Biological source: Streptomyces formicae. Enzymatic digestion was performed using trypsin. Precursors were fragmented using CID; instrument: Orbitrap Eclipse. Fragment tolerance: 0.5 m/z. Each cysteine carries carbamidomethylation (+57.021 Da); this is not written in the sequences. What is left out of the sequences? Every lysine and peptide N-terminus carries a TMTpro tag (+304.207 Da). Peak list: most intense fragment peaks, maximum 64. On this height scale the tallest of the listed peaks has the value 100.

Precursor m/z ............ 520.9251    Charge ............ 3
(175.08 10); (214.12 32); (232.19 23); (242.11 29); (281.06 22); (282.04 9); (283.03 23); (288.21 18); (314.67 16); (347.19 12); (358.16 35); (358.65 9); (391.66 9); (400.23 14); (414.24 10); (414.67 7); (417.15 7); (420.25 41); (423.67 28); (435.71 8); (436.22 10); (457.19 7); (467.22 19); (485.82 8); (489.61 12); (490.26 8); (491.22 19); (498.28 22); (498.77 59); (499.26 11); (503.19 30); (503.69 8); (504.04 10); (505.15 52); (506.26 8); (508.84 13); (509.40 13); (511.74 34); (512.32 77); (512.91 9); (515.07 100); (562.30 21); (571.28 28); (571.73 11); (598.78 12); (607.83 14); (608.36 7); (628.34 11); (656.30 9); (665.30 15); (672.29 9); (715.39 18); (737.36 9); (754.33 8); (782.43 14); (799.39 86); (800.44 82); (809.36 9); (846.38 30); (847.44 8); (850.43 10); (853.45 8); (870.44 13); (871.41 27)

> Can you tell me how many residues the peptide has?
Number of residues: 12.

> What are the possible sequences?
{"DAHSPTVSDDGR": "99%"}

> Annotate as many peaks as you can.
175.08  y1
214.12  y2-18
232.19  y2
314.67  b3^2+
347.19  y3
414.67  y8-18^2+
420.25  b1
423.67  y8^2+
457.19  b6^2+
467.22  y9^2+
491.22  b2
515.07  precursor-18^3+
571.28  y11^2+
607.83  b9^2+
628.34  b3
665.30  b10^2+
715.39  b4
846.38  y8
847.44  y8 M+1

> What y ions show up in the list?
y1, y2, y3, y8, y9 and y11.

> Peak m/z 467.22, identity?
m/z 467.22 corresponds to y9^2+, i.e. the last 9 residues (SPTVSDDGR), charge 2+.

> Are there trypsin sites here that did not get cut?
It has none.